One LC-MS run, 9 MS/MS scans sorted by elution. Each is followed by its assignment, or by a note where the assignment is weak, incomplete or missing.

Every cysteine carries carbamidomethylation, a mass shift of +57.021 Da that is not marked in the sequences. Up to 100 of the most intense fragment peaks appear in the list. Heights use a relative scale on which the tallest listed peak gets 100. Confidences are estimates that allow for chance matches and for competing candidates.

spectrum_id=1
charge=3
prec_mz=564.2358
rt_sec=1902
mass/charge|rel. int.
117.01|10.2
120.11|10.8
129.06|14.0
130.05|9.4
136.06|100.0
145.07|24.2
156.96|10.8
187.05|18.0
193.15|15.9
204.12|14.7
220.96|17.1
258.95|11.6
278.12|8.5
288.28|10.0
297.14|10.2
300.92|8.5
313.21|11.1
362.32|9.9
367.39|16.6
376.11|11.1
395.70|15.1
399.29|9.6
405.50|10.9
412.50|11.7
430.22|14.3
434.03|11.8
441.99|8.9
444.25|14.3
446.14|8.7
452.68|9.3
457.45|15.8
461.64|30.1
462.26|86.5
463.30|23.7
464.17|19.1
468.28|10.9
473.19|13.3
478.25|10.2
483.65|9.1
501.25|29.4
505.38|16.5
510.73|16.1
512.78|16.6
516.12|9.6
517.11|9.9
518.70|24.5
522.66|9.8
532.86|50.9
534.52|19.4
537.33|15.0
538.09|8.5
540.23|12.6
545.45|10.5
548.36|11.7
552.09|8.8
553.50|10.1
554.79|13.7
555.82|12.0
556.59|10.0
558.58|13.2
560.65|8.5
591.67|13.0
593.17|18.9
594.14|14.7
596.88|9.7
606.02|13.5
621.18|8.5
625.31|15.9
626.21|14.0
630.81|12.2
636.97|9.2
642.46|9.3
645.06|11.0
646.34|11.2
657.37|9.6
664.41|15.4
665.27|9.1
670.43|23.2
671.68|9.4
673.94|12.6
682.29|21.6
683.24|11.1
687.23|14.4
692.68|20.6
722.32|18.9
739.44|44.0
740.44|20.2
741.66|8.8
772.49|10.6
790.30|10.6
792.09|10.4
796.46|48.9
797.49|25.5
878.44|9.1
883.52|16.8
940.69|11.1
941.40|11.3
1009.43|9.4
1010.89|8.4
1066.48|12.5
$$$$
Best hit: YGGGEEASGSGGGYGGGSGK, probability 99%
Precursor error: -0.7 ppm
Precursor neutral mass: 1689.686 Da
Stretches of unproven order: Y1-G2, G4-E6, A7-G9, G15-S18, G19-K20
Marked peaks: {"imm. Y": 136.06, "a2": 193.15, "y2": 204.12, "b2": 220.96, "b3": 278.12, "b5-H2O": 446.14, "y6": 462.26, "y6 iso1": 463.30, "b12²⁺ or y13-H2O²⁺": 505.38, "b6": 593.17, "y7": 625.31, "b7 or y8-H2O": 664.41, "y8": 682.29, "y8 iso1": 683.24, "y9": 739.44, "y9 iso1": 740.44, "b9-H2O": 790.30, "y10": 796.46, "y10 iso1": 797.49, "y11": 883.52, "b12": 1009.43, "b13": 1066.48}

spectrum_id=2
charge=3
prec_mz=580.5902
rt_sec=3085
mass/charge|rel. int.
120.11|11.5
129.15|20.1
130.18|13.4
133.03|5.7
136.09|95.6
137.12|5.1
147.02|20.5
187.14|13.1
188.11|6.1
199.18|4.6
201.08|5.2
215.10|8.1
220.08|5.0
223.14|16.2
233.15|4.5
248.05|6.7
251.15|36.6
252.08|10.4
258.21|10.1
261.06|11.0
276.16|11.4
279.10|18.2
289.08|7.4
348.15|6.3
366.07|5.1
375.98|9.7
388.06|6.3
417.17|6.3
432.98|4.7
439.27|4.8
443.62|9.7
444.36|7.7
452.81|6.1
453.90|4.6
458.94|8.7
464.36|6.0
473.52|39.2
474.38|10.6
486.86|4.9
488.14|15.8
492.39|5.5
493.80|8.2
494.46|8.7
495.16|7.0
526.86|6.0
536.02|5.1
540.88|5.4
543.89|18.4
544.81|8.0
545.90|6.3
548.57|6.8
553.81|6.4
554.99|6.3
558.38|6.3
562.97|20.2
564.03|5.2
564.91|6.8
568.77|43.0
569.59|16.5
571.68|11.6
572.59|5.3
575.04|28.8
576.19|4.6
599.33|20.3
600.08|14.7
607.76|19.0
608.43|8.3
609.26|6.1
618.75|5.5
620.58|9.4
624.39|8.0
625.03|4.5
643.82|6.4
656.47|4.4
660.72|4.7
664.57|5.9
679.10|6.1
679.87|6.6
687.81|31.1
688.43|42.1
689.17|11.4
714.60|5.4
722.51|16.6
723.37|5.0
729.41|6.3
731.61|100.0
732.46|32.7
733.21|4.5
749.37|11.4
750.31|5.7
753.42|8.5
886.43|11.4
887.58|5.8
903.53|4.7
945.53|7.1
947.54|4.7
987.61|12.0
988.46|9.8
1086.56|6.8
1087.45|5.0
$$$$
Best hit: (fo)-SYSCQVTHEGSTVEK, probability 50%; alternatively S(fo)YSCQVTHEGSTVEK, probability 30%
Precursor neutral mass: 1738.749 Da
Marked peaks, assuming the first: {"y1-H2O": 129.15, "imm. Y": 136.09, "y1": 147.02, "a2": 251.15, "b2-H2O": 261.06, "y2": 276.16, "b2": 279.10, "b3-H2O": 348.15, "b3": 366.07, "y8²⁺": 443.62, "y9²⁺": 494.46, "y10²⁺": 543.89, "y11²⁺": 607.76, "y12²⁺": 687.81, "y13-H2O²⁺": 722.51, "y13²⁺": 731.61, "y7": 749.37, "y7 iso1": 750.31, "b6": 753.42, "y8": 886.43, "y8 iso1": 887.58, "y9": 987.61, "y10": 1086.56, "y10 iso1": 1087.45}

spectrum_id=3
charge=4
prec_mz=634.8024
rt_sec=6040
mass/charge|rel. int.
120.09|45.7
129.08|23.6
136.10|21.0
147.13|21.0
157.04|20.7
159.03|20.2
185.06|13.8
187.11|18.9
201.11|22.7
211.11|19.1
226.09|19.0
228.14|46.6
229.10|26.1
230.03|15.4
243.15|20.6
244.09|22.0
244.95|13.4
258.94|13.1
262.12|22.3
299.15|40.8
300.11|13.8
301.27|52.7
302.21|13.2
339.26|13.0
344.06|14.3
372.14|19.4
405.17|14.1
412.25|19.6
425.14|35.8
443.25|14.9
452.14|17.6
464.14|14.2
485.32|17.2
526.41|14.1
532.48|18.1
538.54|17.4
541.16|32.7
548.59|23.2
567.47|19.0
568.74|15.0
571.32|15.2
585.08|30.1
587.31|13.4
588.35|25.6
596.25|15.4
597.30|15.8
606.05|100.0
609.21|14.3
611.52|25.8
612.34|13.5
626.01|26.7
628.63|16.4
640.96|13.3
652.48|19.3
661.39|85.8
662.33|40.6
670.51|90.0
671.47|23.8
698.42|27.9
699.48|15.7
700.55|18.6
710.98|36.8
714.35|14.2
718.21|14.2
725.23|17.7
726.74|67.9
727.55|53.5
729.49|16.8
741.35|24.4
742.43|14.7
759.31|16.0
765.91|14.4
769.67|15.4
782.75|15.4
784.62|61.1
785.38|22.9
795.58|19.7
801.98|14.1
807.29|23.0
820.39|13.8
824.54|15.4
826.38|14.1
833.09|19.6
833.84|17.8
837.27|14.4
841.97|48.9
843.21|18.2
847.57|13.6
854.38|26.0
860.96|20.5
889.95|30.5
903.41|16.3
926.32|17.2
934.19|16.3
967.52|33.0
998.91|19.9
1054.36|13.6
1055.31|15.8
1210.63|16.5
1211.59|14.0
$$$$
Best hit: VQALEEANNDLEN(deam)KIQDWYDK, probability 75%
Precursor neutral mass: 2535.180 Da
Marked peaks: {"y1-H2O": 129.08, "imm. Y": 136.10, "y1": 147.13, "imm. W": 159.03, "b2-NH3": 211.11, "b2": 228.14, "y2-H2O": 244.09, "y2": 262.12, "b3": 299.15, "b4": 412.25, "y3": 425.14, "b5": 541.16, "y9²⁺": 606.05, "y10²⁺": 670.51, "y11²⁺": 726.74, "b7": 741.35, "b7 iso1": 742.43, "y12²⁺": 784.62, "y6": 854.38, "y15²⁺": 934.19, "y7": 967.52, "y9": 1210.63, "y9 iso1": 1211.59}

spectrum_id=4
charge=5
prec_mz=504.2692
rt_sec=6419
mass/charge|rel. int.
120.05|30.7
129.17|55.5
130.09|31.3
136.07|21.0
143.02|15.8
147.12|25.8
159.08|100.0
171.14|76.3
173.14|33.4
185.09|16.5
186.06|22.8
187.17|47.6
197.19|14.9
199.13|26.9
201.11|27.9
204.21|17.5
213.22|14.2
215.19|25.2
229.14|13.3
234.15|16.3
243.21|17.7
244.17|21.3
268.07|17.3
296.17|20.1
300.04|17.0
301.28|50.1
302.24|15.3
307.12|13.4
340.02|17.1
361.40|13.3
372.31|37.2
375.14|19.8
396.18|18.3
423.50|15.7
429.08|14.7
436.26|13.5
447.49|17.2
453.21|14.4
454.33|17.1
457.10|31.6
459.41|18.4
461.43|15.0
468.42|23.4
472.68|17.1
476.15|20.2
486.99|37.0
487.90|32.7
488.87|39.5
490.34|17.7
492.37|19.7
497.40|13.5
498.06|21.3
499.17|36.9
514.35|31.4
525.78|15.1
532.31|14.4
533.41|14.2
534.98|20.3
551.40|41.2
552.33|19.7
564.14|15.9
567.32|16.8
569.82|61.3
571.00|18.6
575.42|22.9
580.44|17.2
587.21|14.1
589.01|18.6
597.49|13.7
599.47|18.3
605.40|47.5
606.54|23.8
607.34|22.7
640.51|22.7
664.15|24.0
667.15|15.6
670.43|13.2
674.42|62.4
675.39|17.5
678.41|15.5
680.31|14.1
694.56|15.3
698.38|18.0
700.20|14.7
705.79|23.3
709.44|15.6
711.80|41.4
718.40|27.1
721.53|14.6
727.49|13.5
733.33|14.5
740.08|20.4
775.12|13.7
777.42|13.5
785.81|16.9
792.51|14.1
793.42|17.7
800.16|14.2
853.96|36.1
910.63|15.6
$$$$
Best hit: VVSVLTVLHQDWLN(deam)GKEYKCK, probability 85%
Precursor error: -0.0 ppm
Precursor neutral mass: 2516.310 Da
Stretches of unproven order: S3-V4, L5-T6, H9-Q10, W12-L13, N14-K16, E17-K19
Marked peaks: {"y1-H2O": 129.17, "imm. Y": 136.07, "y1": 147.12, "imm. W": 159.08, "a2": 171.14, "b2": 199.13, "y2": 307.12, "y8²⁺": 514.35, "y13³⁺": 569.82, "b6": 599.47, "y10²⁺": 664.15, "b7": 698.38, "y17³⁺": 711.80, "y11²⁺": 721.53, "y5": 727.49, "y13²⁺": 853.96, "y14²⁺": 910.63}

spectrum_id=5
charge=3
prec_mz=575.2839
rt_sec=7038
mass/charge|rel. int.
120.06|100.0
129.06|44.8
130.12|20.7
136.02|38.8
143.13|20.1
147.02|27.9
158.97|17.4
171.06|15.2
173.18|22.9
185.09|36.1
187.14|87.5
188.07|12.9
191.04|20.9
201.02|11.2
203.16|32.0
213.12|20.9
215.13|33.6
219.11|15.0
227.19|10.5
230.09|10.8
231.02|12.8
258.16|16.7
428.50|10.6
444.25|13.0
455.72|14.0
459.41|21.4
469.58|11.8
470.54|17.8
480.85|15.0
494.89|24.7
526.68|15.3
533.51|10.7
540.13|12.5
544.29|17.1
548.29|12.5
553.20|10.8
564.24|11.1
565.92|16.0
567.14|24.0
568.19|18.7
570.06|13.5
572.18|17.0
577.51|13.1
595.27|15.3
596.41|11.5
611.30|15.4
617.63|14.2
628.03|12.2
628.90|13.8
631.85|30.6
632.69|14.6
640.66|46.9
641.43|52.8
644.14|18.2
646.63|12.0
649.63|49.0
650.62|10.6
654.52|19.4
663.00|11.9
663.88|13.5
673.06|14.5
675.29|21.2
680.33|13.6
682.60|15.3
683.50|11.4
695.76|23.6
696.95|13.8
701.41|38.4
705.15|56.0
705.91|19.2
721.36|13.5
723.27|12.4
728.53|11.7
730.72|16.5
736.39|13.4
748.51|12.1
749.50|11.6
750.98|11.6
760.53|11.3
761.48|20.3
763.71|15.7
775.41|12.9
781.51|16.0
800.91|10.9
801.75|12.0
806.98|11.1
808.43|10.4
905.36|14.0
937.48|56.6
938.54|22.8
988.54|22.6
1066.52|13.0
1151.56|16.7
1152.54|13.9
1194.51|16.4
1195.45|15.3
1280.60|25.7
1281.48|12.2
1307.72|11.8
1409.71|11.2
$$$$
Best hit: TLNDMRQEYEQLIA, probability 95%
Precursor error: +3.0 ppm
Precursor neutral mass: 1722.830 Da
Stretches of unproven order: T1-L2, N3-E8, E10-Q11, I13-A14
Marked peaks: {"imm. Y": 136.02, "y2-H2O": 185.09, "a2": 187.14, "y2": 203.16, "b2": 215.13, "b4 or y4": 444.25, "b8²⁺": 494.89, "b10-H2O²⁺ or y10-H2O²⁺": 631.85, "b10²⁺ or y10²⁺": 640.66, "b11²⁺": 705.15, "y6": 736.39, "b12²⁺": 761.48, "b8": 988.54, "b9": 1151.56, "b9 iso1": 1152.54, "y10 or b10": 1280.60}

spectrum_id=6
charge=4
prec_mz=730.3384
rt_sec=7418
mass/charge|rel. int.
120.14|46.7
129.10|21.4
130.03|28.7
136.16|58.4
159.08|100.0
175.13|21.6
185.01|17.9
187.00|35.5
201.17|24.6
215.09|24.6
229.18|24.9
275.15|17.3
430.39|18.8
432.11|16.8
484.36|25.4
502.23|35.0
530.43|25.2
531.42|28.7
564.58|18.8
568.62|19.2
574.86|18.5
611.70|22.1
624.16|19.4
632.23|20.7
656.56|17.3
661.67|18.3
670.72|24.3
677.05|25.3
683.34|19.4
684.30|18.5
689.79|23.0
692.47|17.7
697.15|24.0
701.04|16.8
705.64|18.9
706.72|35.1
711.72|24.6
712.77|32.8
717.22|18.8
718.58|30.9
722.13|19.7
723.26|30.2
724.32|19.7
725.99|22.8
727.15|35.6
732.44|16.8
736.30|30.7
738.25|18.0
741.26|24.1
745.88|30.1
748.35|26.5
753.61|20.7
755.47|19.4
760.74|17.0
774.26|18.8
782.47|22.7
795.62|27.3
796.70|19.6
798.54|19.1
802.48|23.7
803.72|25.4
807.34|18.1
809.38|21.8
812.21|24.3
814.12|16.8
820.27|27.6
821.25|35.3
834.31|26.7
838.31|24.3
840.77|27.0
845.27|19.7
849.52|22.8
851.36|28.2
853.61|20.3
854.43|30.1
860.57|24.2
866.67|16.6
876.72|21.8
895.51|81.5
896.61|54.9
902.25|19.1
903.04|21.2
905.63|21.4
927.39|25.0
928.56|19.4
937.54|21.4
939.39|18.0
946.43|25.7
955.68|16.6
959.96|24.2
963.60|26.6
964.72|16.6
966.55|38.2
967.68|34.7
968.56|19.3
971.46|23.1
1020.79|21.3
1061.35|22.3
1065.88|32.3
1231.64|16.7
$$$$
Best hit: unidentified
Precursor neutral mass: 2917.324 Da

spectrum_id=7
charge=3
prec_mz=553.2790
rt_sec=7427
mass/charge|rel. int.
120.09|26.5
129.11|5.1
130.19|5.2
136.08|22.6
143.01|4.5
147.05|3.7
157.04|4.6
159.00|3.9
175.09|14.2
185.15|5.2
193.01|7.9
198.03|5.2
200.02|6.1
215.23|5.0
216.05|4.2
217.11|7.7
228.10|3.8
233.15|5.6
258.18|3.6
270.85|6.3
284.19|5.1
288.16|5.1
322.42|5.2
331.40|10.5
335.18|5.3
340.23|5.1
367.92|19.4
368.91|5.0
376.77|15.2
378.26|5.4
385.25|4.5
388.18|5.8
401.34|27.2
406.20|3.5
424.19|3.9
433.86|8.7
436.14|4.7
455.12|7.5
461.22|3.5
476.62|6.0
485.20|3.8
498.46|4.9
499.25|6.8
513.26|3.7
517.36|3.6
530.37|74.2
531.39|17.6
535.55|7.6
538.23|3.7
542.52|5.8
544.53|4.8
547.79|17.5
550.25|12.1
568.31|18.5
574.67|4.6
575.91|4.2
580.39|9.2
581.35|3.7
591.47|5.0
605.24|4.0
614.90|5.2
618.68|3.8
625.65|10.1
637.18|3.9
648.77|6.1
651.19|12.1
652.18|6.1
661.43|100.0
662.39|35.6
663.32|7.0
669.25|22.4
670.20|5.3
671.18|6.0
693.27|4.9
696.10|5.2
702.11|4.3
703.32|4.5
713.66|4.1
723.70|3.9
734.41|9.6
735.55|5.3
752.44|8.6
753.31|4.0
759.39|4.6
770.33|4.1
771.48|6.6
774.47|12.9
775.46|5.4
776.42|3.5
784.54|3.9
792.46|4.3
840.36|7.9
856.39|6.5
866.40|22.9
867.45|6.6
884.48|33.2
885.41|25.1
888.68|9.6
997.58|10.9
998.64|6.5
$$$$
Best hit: DSHS(fo)LTTNIMEILR, probability 70%; alternatively DS(fo)HSLTTNIMEILR, probability 10%; alternatively (fo)-DSHSLTTNIMEILR, probability 5%
Precursor neutral mass: 1656.815 Da
Marked peaks, assuming the first: {"y1 or a2": 175.09, "b2-H2O": 185.15, "y2": 288.16, "y5²⁺": 331.40, "b3": 340.23, "b7-H2O²⁺": 376.77, "y3": 401.34, "b8-H2O²⁺": 433.86, "b4": 455.12, "b9²⁺": 499.25, "y4": 530.37, "y4 iso1": 531.39, "b5-H2O": 550.25, "b5": 568.31, "y5": 661.43, "y5 iso1": 662.39, "b6": 669.25, "b6 iso1": 670.20, "b7-H2O": 752.44, "b7-H2O iso1": 753.31, "b7": 770.33, "y6": 774.47, "y6 iso1": 775.46, "b8-H2O": 866.40, "b8": 884.48, "y7": 888.68, "b9": 997.58, "b9 iso1": 998.64}

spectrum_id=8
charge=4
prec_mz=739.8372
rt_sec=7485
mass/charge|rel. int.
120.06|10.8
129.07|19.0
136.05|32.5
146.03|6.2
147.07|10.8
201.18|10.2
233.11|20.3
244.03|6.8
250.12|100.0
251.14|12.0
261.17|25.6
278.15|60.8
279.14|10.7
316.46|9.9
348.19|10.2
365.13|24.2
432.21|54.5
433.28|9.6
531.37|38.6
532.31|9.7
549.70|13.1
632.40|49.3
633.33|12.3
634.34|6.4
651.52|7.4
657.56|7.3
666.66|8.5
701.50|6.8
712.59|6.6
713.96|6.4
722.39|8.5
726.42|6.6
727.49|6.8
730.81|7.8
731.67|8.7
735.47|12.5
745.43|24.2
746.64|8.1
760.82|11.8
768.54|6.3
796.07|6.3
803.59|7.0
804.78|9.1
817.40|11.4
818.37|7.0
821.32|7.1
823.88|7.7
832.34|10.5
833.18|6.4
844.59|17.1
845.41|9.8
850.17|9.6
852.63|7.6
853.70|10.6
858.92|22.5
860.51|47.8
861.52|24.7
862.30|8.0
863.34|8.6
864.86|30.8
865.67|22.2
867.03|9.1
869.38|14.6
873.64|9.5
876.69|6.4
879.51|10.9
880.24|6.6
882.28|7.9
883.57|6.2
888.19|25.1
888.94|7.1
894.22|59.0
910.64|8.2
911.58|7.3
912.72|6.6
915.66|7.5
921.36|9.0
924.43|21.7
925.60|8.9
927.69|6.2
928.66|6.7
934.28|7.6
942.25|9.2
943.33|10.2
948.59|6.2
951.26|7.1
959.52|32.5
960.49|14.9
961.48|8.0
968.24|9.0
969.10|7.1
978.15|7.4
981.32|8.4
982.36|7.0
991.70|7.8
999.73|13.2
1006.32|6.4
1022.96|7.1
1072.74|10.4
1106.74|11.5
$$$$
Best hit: not identified
Precursor neutral mass: 2955.320 Da

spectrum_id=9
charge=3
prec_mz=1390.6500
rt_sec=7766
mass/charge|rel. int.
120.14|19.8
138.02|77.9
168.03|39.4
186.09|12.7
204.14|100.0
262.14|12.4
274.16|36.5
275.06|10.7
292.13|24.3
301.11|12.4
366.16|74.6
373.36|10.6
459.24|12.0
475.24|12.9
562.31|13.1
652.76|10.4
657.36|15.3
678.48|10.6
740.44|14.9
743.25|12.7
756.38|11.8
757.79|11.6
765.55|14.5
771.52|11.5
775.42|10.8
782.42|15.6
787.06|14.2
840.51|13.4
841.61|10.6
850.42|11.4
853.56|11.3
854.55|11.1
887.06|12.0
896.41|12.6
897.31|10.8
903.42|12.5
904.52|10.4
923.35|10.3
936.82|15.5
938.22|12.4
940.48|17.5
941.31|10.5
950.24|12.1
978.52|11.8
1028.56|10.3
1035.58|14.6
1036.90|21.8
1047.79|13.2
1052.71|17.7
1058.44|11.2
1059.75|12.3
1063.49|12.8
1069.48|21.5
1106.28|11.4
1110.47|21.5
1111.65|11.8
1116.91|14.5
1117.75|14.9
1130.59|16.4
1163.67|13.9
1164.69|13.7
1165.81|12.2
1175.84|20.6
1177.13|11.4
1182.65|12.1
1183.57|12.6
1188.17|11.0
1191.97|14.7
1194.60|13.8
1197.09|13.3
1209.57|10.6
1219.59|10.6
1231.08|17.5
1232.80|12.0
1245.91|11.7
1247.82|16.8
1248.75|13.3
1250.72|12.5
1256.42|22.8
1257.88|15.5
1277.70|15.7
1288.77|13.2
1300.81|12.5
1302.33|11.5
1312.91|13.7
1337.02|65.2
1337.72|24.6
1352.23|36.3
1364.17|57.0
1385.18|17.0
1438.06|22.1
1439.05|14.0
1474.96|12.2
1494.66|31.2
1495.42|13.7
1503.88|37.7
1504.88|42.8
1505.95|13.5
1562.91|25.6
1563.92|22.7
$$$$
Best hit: GYFNEELSEILSDPSDDTKGFFDPN(deam)TEENLTYLQLK, probability 30%; alternatively GYFNEELSEILSDPSDDTKGFFDPNTEEN(deam)LTYLQLK, probability 5%
Precursor neutral mass: 4168.928 Da
Marked peaks, assuming the first: {"imm. F": 120.14, "b6": 740.44, "y6": 765.55, "b7": 853.56, "b8-NH3": 923.35, "b8": 940.48, "b8 iso1": 941.31, "b9": 1069.48, "b10": 1182.65, "y10-H2O": 1232.80, "y10": 1250.72, "b11-H2O": 1277.70, "y22²⁺": 1288.77, "y23²⁺": 1337.02, "y26²⁺": 1494.66}

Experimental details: Material from Homo sapiens was analysed. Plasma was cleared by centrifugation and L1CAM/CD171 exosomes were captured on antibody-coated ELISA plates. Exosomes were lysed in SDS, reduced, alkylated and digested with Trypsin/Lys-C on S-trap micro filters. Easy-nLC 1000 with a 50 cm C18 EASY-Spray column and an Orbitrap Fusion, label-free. Experimental condition: material: neuron-derived exosomes from blood plasma; clinical group: Parkinson disease; extract: L1CAM immunocapture, S-trap tryptic digest. Cleavage enzyme: trypsin. The instrument in this experiment was Orbitrap Fusion; ions were fragmented by HCD. The fragment scans are low resolution (about ±0.5 m/z).